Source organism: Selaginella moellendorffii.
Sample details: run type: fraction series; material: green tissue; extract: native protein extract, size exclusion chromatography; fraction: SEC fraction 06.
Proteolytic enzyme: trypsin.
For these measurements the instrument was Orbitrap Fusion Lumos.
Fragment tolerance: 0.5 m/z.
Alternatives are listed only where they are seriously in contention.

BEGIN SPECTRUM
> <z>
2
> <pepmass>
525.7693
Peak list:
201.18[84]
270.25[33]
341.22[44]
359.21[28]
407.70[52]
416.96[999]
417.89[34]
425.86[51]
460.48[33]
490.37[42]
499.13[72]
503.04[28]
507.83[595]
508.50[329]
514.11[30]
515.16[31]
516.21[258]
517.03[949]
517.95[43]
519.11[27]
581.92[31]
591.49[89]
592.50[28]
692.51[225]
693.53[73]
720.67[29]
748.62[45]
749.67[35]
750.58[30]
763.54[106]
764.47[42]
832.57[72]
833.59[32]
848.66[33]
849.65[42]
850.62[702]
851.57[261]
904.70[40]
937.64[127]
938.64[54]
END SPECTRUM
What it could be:
  LSSATTDLDK: 99%
Formula: C43H75N11O19
Calculated mass: 1049.5241 Da
Matched intensity: 69%
Protein: ATP synthase F1 complex delta/epsilon subunit N-terminal domain-containing protein (SELMODRAFT_166842, D8R026)
Location: 185-194
Taxon: Selaginella moellendorffii
Residues whose order the peaks leave open: D7-D9
Fragment annotation: 201.18 is b(2), 270.25 is b(3)-H2O, 359.21 is b(4), 416.96 is y(8)-H2O++, 425.86 is y(8)++, 460.48 is b(5), 490.37 is y(4), 517.03 is parent-H2O++, 591.49 is y(5), 592.50 is y(5) isotope, 692.51 is y(6), 693.53 is y(6) isotope, 763.54 is y(7), 764.47 is y(7) isotope, 832.57 is y(8)-H2O, 850.62 is y(8), 851.57 is y(8) isotope, 904.70 is b(9), 937.64 is y(9), 938.64 is y(9) isotope